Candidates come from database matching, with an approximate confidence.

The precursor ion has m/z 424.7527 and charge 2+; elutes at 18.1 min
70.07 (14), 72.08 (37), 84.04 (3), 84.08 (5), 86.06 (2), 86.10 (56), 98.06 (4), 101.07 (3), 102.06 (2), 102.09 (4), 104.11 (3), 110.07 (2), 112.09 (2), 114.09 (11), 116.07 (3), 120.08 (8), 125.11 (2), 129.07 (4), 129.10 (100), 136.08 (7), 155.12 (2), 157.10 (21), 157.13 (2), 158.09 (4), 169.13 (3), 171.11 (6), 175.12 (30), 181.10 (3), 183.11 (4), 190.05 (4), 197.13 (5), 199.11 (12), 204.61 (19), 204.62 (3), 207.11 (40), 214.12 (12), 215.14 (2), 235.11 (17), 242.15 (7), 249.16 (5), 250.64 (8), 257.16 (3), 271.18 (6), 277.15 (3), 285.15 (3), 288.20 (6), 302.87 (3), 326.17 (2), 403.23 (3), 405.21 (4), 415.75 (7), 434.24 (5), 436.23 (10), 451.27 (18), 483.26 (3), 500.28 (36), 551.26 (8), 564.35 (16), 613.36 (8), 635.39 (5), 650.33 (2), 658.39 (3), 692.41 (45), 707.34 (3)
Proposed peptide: GVGAIYIR
Est. probability: 0.99
Cleavages seen: 6 of 7
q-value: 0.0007
Protein match: Cysteine desulfurase (Nfs1, Q9Z1J3)
Protein positions: 266-273
Species: Mus musculus
Measured neutral mass: 847.491 Da
Stretches of unproven order: G1-V2
Interpreted peaks:
70.07 14 n/a
72.08 37 imm. V
84.04 3 n/a
84.08 5 n/a
86.06 2 n/a
86.10 56 imm. L/I
98.06 4 n/a
101.07 3 int(GA-28)
102.06 2 n/a
102.09 4 n/a
104.11 3 n/a
110.07 2 n/a
112.09 2 imm. R-17
114.09 11 n/a
116.07 3 n/a
120.08 8 n/a
125.11 2 n/a
129.07 4 int(GA)
129.10 100 a_2
136.08 7 imm. Y
155.12 2 n/a
157.10 21 b_2
157.13 2 n/a
158.09 4 y_1-17
169.13 3 n/a
171.11 6 n/a
175.12 30 y_1
181.10 3 n/a
183.11 4 n/a
190.05 4 n/a
197.13 5 n/a
199.11 12 n/a
204.61 19 n/a
204.62 3 n/a
207.11 40 n/a
214.12 12 b_3
215.14 2 n/a
235.11 17 n/a
242.15 7 int(GAI)
249.16 5 int(IY-28)
250.64 8 n/a
257.16 3 a_4
271.18 6 y_2-17
277.15 3 int(IY)
285.15 3 b_4
288.20 6 y_2
302.87 3 n/a
326.17 2 n/a
403.23 3 n/a
405.21 4 int(GAIY)
415.75 7 precursor-18^2+
434.24 5 y_3-17
436.23 10 n/a
451.27 18 y_3
483.26 3 n/a
500.28 36 n/a
551.26 8 n/a
564.35 16 y_4
613.36 8 n/a
635.39 5 y_5
650.33 2 n/a
658.39 3 n/a
692.41 45 y_6
707.34 3 n/a

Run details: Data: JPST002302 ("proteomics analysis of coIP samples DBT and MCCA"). Species: Mus musculus. Sample conditions: genotype: wild type; treatment: IgG control pull-down. The digesting enzyme was trypsin. These are HCD spectra acquired on Q Exactive.